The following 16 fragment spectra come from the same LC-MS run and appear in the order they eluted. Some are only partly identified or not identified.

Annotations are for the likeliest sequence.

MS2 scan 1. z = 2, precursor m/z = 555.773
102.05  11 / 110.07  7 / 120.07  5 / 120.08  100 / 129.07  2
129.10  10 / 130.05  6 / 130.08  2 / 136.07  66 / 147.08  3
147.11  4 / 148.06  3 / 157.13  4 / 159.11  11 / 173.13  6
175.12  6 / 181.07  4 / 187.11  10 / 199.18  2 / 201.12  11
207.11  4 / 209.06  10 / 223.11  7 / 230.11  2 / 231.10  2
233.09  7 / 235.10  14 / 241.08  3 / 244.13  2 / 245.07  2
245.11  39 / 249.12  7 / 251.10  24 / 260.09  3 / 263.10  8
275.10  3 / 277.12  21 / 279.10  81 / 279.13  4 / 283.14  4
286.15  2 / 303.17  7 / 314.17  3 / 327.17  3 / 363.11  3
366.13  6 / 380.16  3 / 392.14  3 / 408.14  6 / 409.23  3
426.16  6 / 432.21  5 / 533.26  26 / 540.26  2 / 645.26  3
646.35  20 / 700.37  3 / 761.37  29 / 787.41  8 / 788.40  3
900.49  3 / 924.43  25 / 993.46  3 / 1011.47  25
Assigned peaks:
175.12 y1
303.17 y3
432.21 y4
533.26 y5
646.35 y6
761.37 y7
924.43 y8
1011.47 y9
187.11 b2
286.15 y3-NH3
993.46 y9-H2O
159.11 a2
366.13 int SYD
102.05 immonium E
136.07 immonium Y
Peptide candidates:
  VSYDLTEGAR	0.99
Monoisotopic mass: 1109.5353 Da; Explained intensity: 35%; Cleavages seen: 8 of 9; Organism: Blautia producta

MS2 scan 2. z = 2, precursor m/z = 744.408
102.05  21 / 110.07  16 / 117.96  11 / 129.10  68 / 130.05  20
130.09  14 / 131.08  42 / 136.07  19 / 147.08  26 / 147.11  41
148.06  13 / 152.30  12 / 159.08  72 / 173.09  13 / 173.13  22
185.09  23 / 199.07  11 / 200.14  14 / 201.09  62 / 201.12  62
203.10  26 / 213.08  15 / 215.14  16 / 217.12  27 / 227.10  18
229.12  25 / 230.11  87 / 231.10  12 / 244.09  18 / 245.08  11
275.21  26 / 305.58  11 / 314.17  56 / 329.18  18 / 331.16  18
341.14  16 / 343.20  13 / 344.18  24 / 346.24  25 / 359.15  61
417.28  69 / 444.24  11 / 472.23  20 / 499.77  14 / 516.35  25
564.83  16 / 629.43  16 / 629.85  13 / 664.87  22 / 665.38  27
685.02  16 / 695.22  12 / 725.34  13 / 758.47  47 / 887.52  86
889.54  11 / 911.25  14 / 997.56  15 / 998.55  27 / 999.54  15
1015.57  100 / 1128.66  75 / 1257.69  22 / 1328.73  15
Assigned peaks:
147.11 y1
275.21 y2
346.24 y3
417.28 y4
516.35 y5
629.43 y6
758.47 y7
887.52 y8
1015.57 y9
1128.66 y10
564.83 y10++
1257.69 y11
1328.73 y12
664.87 y12++
159.08 b2
230.11 b3
359.15 b4
472.23 b5
129.10 y1-H2O
130.09 y1-NH3
997.56 y9-H2O
998.55 y9-NH3
499.77 y9-NH3++
341.14 b4-H2O
131.08 a2
331.16 a4
444.24 a5
173.09 int AE-CO
200.14 int AK
201.09 int AE
314.17 int AEL
102.05 immonium E
Peptide candidates:
  SAAELQEELVAAKK isolated at M+1	0.99
Monoisotopic mass: 1485.8039 Da; Explained intensity: 67%; Cleavages seen: 12 of 13; Organism: Blautia producta

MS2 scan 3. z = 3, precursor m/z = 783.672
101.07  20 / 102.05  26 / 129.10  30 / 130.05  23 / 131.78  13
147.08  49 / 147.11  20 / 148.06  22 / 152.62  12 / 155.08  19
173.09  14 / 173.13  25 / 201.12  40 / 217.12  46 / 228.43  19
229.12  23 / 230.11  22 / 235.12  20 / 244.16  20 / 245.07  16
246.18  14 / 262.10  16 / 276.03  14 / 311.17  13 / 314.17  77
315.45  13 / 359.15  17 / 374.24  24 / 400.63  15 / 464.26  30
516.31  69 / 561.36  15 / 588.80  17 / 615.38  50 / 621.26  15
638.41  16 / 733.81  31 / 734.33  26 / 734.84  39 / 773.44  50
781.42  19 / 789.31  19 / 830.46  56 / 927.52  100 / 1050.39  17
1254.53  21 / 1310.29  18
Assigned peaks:
147.11 y1
246.18 y2
374.24 y3
516.31 y5
615.38 y6
773.44 y8
830.46 y9
927.52 y10
464.26 y10++
129.10 y1-H2O
101.07 immonium Q
Peptide candidates:
  TSSGQN(+0.98)DANDDSDNPGSAVAAQVK	0.30
  TSSGQNDAN(+0.98)DDSDNPGSAVAAQVK	0.30
  TSSGQNDANDDSDN(+0.98)PGSAVAAQVK	0.20
  TSSGQ(+0.98)NDANDDSDNPGSAVAAQVK	0.05
Organism: Blautia producta

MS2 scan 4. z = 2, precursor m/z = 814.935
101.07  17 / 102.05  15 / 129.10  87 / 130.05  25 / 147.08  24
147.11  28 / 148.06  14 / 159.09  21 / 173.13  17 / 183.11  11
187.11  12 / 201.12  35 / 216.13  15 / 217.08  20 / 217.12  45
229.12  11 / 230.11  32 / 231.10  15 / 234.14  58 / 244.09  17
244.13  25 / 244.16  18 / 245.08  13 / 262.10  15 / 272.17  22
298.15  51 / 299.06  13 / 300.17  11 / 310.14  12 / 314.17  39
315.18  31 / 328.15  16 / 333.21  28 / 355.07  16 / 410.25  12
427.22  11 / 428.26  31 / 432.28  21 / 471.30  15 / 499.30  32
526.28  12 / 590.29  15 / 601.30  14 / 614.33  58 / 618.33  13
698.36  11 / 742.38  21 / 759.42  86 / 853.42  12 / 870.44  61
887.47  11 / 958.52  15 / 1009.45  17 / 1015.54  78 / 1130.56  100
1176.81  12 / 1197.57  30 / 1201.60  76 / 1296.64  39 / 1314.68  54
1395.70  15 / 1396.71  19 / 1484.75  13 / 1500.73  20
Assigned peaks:
147.11 y1
234.14 y2
333.21 y3
432.28 y4
759.42 y7
887.47 y8
958.52 y9
1015.54 y10
1130.56 y11
1201.60 y12
601.30 y12++
1314.68 y13
1500.73 y14
315.18 b2
428.26 b3
499.30 b4
614.33 b5
742.38 b7
870.44 b8
1197.57 b11
1296.64 b12
1395.70 b13
698.36 b13++
129.10 y1-H2O
216.13 y2-H2O
217.12 y2-NH3
298.15 b2-NH3
410.25 b3-H2O
853.42 b8-NH3
427.22 b8-NH3++
590.29 b11-H2O++
187.11 int VS
201.12 int EV-CO
229.12 int EV
231.10 int TE
244.09 int AN(+0.98)G
272.17 int WL-CO
300.17 int WL
310.14 int PTE-H2O
328.15 int PTE
526.28 int PTEVV
101.07 immonium Q
102.05 immonium E
159.09 immonium W
1396.71 b13 isotope
Peptide candidates:
  KWLAN(+0.98)GAQPTEVVSK	0.99
Monoisotopic mass: 1627.8570 Da; Explained intensity: 80%; Cleavages seen: 12 of 14; Organism: Blautia producta

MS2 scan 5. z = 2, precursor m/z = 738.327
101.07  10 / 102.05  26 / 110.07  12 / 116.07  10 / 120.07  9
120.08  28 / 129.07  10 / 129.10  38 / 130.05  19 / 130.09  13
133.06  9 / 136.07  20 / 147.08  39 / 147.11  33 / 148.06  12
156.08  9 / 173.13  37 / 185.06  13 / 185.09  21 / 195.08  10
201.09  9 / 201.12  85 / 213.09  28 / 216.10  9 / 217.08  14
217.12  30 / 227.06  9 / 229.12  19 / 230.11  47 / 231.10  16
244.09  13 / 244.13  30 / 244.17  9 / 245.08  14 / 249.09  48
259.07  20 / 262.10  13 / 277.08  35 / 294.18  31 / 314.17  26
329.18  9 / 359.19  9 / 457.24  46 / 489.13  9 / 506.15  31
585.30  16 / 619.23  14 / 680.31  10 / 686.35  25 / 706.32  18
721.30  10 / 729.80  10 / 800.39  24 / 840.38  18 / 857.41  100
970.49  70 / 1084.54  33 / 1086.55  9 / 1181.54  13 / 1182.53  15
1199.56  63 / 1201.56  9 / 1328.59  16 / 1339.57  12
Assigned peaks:
147.11 y1
294.18 y2
457.24 y3
585.30 y4
686.35 y5
800.39 y6
857.41 y7
970.49 y8
1084.54 y9
1199.56 y10
1328.59 y11
277.08 b2
506.15 b4
619.23 b5
129.10 y1-H2O
130.09 y1-NH3
840.38 y7-NH3
1181.54 y10-H2O
1182.53 y10-NH3
213.09 b2-CH4SO
259.07 b2-H2O
489.13 b4-NH3
249.09 a2
706.32 prec-CH4SO++
729.80 prec-NH3++
216.10 int NT
217.08 int EN(+0.98)-CO
227.06 int EN(+0.98)-H2O
230.11 int TQ
245.08 int EN(+0.98)
101.07 immonium Q
102.05 immonium E
120.08 immonium F
136.07 immonium Y
Peptide candidates:
  M(+15.99)EN(+0.98)NLGNTQYFK	0.90
  M(+15.99)ENN(+0.98)LGNTQYFK	0.05
Monoisotopic mass: 1474.6398 Da; Explained intensity: 64%; Cleavages seen: 11 of 11; Organism: Blautia producta

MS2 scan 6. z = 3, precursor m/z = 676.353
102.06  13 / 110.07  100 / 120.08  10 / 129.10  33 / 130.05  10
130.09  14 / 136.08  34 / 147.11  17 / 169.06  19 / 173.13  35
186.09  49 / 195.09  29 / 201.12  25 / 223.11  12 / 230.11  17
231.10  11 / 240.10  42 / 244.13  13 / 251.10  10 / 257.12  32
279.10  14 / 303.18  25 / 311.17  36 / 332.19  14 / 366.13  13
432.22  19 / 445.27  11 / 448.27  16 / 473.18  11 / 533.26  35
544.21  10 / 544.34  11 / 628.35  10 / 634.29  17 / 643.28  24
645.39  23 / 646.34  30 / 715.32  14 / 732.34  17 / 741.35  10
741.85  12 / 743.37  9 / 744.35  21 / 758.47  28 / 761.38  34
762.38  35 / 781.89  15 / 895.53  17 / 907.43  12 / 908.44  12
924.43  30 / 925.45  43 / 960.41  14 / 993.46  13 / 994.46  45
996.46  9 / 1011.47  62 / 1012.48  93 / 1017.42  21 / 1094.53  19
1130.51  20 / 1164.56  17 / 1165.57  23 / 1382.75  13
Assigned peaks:
147.11 y1
332.19 y3
445.27 y4
544.34 y5
645.39 y6
758.47 y7
895.53 y8
448.27 y8++
1382.75 y13
195.09 b2
473.18 b4
544.21 b5
643.28 b6
1017.42 b10
1130.51 b11
634.29 b12++
741.35 b14++
129.10 y1-H2O
130.09 y1-NH3
732.34 b14-H2O++
781.89 b15-H2O++
110.07 immonium H
136.08 immonium Y
741.85 b14++ isotope
Peptide candidates:
  HGYDAVTTDGIHLTVLGQK isolated at M+2	0.99
Monoisotopic mass: 2024.0327 Da; Explained intensity: 34%; Cleavages seen: 12 of 18; Organism: Blautia producta

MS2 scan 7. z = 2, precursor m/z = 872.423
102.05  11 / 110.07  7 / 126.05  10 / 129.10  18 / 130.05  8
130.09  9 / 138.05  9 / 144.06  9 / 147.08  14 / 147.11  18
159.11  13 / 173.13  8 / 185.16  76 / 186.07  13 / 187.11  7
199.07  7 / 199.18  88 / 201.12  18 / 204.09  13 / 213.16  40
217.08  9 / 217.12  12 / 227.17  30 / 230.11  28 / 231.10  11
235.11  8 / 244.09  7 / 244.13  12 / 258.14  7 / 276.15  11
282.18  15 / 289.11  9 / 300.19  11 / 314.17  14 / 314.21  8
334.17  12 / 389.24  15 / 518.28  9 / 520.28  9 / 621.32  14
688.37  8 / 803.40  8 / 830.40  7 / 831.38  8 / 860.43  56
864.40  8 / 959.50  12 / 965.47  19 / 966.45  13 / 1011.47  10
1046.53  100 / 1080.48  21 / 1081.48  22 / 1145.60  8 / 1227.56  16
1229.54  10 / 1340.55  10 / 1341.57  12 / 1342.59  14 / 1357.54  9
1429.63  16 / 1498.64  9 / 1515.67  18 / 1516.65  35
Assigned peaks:
147.11 y1
276.15 y2
389.24 y3
520.28 y4
621.32 y5
864.40 y7
965.47 y8
1080.48 y9
1227.56 y10
1342.59 y11
1429.63 y12
1516.65 y13
227.17 b2
314.21 b3
129.10 y1-H2O
130.09 y1-NH3
258.14 y2-H2O
1498.64 y13-H2O
199.18 a2
102.05 immonium E
1081.48 y9 isotope
Peptide candidates:
  IISSN(+0.98)FDTNETMLEK isolated at M+1	0.80
  IISSNFDTNETMLEK isolated at M+2	0.10
Organism: Blautia producta

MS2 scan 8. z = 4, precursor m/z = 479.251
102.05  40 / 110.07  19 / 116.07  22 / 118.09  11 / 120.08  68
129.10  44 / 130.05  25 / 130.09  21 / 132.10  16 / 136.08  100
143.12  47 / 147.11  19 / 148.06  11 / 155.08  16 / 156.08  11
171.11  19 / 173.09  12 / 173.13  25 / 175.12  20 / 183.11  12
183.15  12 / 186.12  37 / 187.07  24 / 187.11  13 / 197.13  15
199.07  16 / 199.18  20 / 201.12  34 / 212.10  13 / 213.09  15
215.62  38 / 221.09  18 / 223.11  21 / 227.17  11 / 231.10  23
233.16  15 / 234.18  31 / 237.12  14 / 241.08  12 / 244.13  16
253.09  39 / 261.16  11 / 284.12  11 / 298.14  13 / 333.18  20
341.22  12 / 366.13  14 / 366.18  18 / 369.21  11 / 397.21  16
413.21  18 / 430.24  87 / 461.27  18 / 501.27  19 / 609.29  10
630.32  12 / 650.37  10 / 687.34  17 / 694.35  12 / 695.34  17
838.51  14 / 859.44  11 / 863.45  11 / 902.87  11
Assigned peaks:
175.12 y1
333.18 y3
430.24 y4
215.62 y4++
501.27 y5
630.32 y6
687.34 y7
171.11 b2
863.45 b8
413.21 y4-NH3
143.12 a2
298.14 int EAP
366.18 int LHD
102.05 immonium E
110.07 immonium H
136.08 immonium Y
Peptide candidates:
  GILLHDVDVTYGEAPGTR isolated at M+1	0.90
Monoisotopic mass: 1911.9690 Da; Explained intensity: 36%; Cleavages seen: 8 of 17; Organism: Blautia producta

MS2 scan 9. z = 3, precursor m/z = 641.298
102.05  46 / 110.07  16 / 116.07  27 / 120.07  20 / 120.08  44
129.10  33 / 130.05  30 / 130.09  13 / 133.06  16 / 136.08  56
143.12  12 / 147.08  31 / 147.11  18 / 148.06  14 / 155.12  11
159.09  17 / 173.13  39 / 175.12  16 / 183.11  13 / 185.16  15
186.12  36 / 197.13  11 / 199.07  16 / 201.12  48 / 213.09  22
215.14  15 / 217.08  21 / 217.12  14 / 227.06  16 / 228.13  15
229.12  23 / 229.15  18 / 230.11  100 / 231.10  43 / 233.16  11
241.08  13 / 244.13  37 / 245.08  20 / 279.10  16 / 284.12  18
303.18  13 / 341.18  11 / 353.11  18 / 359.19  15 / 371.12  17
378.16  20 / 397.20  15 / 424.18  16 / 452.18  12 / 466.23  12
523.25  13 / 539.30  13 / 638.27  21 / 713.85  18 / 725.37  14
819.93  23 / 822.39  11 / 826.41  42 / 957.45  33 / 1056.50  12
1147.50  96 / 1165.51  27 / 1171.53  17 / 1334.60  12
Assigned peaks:
175.12 y1
303.18 y2
539.30 y4
725.37 y6
826.41 y7
957.45 y8
1334.60 y11
245.08 b2
227.06 b2-H2O
371.12 b4-H2O
102.05 a1
217.08 a2
244.13 int GSV
378.16 int VYD
110.07 immonium H
136.08 immonium Y
Peptide candidates:
  EDGSVVYDVMTADVHQR isolated at M+1	0.99
Monoisotopic mass: 1919.8683 Da; Explained intensity: 26%; Cleavages seen: 8 of 16; Organism: Blautia producta

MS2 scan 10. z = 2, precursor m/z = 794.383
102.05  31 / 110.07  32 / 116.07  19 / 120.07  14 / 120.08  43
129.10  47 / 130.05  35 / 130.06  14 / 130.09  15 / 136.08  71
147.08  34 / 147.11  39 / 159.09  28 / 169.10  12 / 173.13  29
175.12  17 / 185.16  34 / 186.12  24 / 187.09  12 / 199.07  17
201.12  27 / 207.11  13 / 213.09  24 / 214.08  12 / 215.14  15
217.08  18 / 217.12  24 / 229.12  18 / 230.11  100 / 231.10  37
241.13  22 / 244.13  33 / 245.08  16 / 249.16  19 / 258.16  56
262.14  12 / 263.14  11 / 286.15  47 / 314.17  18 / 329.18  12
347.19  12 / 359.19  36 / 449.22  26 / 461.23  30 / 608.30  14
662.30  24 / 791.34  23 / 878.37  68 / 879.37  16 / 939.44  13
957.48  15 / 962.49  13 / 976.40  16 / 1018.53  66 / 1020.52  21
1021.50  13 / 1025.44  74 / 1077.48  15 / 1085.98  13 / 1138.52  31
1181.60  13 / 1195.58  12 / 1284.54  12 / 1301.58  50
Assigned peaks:
175.12 y1
662.30 y6
791.34 y7
878.37 y8
1025.44 y9
1138.52 y10
1301.58 y11
286.15 b2
449.22 b3
258.16 a2
102.05 immonium E
120.08 immonium F
136.08 immonium Y
159.09 immonium W
Peptide candidates:
  WVYLFSEGNANMR isolated at M+1	0.90
Monoisotopic mass: 1585.7347 Da; Explained intensity: 34%; Cleavages seen: 7 of 12; Organism: Blautia producta

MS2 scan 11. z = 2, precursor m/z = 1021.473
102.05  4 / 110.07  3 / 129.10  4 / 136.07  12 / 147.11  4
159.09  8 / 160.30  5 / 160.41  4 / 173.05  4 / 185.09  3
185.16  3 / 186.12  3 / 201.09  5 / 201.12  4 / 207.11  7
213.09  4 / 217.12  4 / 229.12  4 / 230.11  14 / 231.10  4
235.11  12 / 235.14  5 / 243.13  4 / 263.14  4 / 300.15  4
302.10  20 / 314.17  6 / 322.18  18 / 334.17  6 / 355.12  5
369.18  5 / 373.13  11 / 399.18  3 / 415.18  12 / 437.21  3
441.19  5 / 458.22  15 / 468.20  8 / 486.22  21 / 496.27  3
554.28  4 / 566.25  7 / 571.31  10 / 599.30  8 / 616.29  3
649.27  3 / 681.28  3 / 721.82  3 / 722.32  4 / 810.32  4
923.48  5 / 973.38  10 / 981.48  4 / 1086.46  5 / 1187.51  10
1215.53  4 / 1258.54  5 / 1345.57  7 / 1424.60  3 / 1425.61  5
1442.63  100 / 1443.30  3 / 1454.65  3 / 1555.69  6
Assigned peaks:
322.18 y2
437.21 y3
566.25 y4
681.28 y5
810.32 y6
973.38 y7
1086.46 y8
1187.51 y9
1258.54 y10
1345.57 y11
1442.63 y12
721.82 y12++
1555.69 y13
300.15 b3
486.22 b5
599.30 b6
1424.60 y12-H2O
1425.61 y12-NH3
468.20 b5-H2O
458.22 a5
571.31 a6
173.05 int N(+0.98)G
185.09 int PS
243.13 int EI
302.10 int N(+0.98)GE
373.13 int AN(+0.98)GE
415.18 int N(+0.98)GEI
102.05 immonium E
136.07 immonium Y
722.32 y12++ isotope
Peptide candidates:
  IAN(+0.98)GEIPSATLYEDEDFR isolated at M+1	0.90
Monoisotopic mass: 2039.9324 Da; Explained intensity: 67%; Cleavages seen: 13 of 17; Organism: Blautia producta

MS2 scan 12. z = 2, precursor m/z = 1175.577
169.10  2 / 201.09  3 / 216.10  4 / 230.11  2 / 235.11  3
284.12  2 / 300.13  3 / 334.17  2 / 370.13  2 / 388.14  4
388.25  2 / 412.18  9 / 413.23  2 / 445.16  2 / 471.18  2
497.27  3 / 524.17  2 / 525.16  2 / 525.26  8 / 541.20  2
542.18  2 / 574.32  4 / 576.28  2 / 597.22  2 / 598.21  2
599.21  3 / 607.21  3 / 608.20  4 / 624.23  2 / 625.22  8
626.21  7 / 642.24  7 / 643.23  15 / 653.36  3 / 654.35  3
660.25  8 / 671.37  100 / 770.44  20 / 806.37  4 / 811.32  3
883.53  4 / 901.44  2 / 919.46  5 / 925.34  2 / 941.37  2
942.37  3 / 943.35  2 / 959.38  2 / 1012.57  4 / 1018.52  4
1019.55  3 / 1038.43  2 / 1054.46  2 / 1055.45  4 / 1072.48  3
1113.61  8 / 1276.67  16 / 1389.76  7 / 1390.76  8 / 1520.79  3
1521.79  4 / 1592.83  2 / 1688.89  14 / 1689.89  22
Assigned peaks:
388.25 y3
574.32 y5
671.37 y6
770.44 y7
883.53 y8
1012.57 y9
1113.61 y10
1276.67 y11
1389.76 y12
1520.79 y13
1688.89 y15
445.16 b5
660.25 b7
959.38 b10
1072.48 b11
653.36 y6-H2O
654.35 y6-NH3
541.20 b6-H2O
542.18 b6-NH3
642.24 b7-H2O
643.23 b7-NH3
811.32 b9-NH3
941.37 b10-H2O
942.37 b10-NH3
1054.46 b11-H2O
1055.45 b11-NH3
169.10 int PA
216.10 int NT
284.12 int PGE
300.13 int PAM
388.14 int NTGD
412.18 int PGEQ
525.26 int PGEQI
576.28 int PAMIY
1390.76 y12 isotope
1521.79 y13 isotope
1689.89 y15 isotope
Peptide candidates:
  GNTGDNTPAMIYTEIVPGEQIK isolated at M+2	0.95
Monoisotopic mass: 2347.1366 Da; Explained intensity: 80%; Cleavages seen: 12 of 21; Organism: Blautia producta

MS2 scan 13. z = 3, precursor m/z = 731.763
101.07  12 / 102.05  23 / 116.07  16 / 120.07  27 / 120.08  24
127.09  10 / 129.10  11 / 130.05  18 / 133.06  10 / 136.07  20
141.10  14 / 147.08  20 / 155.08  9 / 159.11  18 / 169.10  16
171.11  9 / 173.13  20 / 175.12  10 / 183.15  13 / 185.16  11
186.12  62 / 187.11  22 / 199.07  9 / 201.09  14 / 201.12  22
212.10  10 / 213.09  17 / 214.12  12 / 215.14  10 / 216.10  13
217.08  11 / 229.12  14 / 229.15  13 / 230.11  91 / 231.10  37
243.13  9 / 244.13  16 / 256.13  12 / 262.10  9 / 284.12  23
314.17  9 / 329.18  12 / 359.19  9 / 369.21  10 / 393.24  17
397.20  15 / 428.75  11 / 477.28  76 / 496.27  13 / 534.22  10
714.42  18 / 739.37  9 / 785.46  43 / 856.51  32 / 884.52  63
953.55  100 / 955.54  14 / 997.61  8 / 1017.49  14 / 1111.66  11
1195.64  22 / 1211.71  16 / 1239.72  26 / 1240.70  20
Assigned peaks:
175.12 y1
856.51 y7
428.75 y7++
953.55 y8
477.28 y8++
1195.64 y11
714.42 b6
785.46 b7
393.24 b7++
884.52 b8
997.61 b9
1111.66 b11
1239.72 b12
1211.71 a12
101.07 immonium Q
136.07 immonium Y
Peptide candidates:
  RPAIYLAVIGGQPPVSLWVR isolated at M+1	0.90
Monoisotopic mass: 2191.2630 Da; Explained intensity: 37%; Cleavages seen: 8 of 19; Organism: Blautia producta

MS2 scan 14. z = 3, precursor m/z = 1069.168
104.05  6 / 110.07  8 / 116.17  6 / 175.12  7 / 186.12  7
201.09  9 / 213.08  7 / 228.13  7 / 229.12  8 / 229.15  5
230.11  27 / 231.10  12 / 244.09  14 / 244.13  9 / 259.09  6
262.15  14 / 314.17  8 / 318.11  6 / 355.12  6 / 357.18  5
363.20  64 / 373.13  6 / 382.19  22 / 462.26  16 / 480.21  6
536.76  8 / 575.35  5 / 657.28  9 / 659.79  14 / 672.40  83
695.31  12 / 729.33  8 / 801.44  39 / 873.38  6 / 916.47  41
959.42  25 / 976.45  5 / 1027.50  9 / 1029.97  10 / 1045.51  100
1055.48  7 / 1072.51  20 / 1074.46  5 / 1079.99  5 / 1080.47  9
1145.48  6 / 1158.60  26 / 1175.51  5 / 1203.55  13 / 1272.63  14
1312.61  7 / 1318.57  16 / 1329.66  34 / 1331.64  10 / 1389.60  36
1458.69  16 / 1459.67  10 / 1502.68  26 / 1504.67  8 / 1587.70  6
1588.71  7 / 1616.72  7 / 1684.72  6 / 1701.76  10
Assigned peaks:
175.12 y1
262.15 y2
363.20 y3
462.26 y4
575.35 y5
672.40 y6
801.44 y7
916.47 y8
1045.51 y9
1158.60 y10
1272.63 y11
1329.66 y12
1458.69 y13
1701.76 y15
382.19 b3
729.33 b6
959.42 b8
480.21 b8++
1072.51 b9
536.76 b9++
1203.55 b10
1318.57 b11
659.79 b11++
1389.60 b12
695.31 b12++
1502.68 b13
1616.72 b14
873.38 b15++
1079.99 b19++
1027.50 y9-H2O
1312.61 y12-NH3
213.08 int TE-H2O
228.13 int IN
231.10 int TE
244.09 int NE
259.09 int EE
318.11 int MDA
355.12 int NEE-H2O
357.18 int INE
373.13 int NEE
104.05 immonium M
110.07 immonium H
Peptide candidates:
  MIHPSYTELMDAINEEGNIEDEPLVTSR isolated at M+2	0.99
Monoisotopic mass: 3202.4798 Da; Explained intensity: 81%; Cleavages seen: 22 of 27; Organism: Blautia producta

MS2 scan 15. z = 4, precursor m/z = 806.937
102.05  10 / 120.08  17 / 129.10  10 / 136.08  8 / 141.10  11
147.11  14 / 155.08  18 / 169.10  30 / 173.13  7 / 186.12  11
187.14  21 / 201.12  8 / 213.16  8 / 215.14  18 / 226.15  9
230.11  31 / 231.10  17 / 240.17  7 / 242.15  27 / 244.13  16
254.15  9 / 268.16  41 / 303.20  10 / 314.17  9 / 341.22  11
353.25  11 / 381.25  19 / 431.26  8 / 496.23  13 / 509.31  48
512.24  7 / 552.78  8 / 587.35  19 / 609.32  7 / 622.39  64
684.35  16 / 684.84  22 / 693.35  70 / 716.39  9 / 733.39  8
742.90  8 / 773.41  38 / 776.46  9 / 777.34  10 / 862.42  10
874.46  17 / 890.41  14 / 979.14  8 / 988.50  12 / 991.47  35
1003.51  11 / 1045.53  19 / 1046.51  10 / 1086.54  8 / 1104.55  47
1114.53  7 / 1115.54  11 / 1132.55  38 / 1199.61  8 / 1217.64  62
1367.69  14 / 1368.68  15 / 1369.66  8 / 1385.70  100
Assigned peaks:
147.11 y1
303.20 y3
431.26 y4
587.35 y6
716.39 y7
773.41 y8
874.46 y9
988.50 y10
1045.53 y11
1132.55 y12
1385.70 y15
693.35 y15++
215.14 b2
733.39 b6
862.42 b7
991.47 b8
496.23 b8++
1104.55 b9
552.78 b9++
1217.64 b10
609.32 b10++
742.90 b13++
129.10 y1-H2O
1115.54 y12-NH3
1367.69 y15-H2O
1086.54 b9-H2O
1199.61 b10-H2O
684.35 b12-H2O++
187.14 a2
141.10 int PA-CO
155.08 int PG
169.10 int PA
213.16 int VI
242.15 int IQ
244.13 int DK
254.15 int PGV
268.16 int PAV
341.22 int VIQ
381.25 int LPAV
509.31 int PAVIQ
512.24 int PGVSGN
622.39 int PAVIQI
102.05 immonium E
120.08 immonium F
Peptide candidates:
  TIDKFQEELLPAVIQIPGVSGNTGEGVQGVK isolated at M+1	0.98
Monoisotopic mass: 3222.7136 Da; Explained intensity: 81%; Cleavages seen: 18 of 30; Organism: Blautia producta

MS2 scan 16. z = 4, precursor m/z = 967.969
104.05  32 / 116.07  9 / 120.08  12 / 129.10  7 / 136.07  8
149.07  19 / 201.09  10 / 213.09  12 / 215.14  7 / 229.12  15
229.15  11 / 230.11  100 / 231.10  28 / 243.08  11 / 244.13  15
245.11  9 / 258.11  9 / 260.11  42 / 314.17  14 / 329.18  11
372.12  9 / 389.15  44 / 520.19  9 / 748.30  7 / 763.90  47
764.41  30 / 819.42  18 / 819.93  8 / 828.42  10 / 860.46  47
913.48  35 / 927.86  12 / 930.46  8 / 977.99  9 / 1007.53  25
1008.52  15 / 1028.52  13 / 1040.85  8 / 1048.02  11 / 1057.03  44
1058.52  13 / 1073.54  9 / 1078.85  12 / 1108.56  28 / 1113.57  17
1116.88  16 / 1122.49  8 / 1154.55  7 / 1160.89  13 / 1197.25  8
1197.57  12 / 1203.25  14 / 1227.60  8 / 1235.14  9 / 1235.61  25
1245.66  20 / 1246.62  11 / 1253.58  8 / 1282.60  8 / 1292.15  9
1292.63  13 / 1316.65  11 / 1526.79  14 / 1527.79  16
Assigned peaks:
860.46 y7
1007.53 y8
1108.56 y9
1245.66 y10
1316.65 y11
1526.79 y13
763.90 y13++
828.42 y14++
913.48 y16++
977.99 y17++
1028.52 y18++
1057.03 y19++
1113.57 y20++
1235.61 y22++
1292.15 y23++
1040.85 y27+++
1116.88 y29+++
260.11 b2
389.15 b3
520.19 b4
748.30 b6
1227.60 y10-H2O
819.42 y14-H2O++
819.93 y14-NH3++
1048.02 y19-H2O++
243.08 b2-NH3
372.12 b3-NH3
213.09 int TE-H2O
229.12 int LD
230.11 int QE-CO
231.10 int TE
244.13 int DK
258.11 int QE
104.05 immonium M
120.08 immonium F
136.07 immonium Y
1527.79 y13 isotope
Peptide candidates:
  MQEMLDYMDKLN(+0.98)ELGTEGIEPLAHTFPVENVFR isolated at M+1	0.65
  MQEMLDYMDKLNELGTEGIEPLAHTFPVENVFR isolated at M+2	0.25
Organism: Blautia producta

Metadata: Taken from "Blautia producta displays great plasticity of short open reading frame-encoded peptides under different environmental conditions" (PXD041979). Organism of origin: Blautia producta ATCC 27340 = DSM 2950. Cells were lysed by freeze-thaw in guanidine buffer. Large proteins were depleted by ACN precipitation with NaCl/TFA (acidic) or TEAB (basic). Samples were trypsin-digested for bottom-up C18 nanoLC-MS/MS (Q Exactive Plus, DDA HCD) or run intact by top-down C4 LC-FAIMS-MS/MS (Orbitrap Fusion Lumos). Sample conditions: strain: DSM 2950; genome: CP039126; material: cells; time: exponential phase; medium: YCFA; extract: low-molecular-weight fraction, basic depletion (ACN/TEAB). Cleaved with trypsin. Fragmentation: HCD.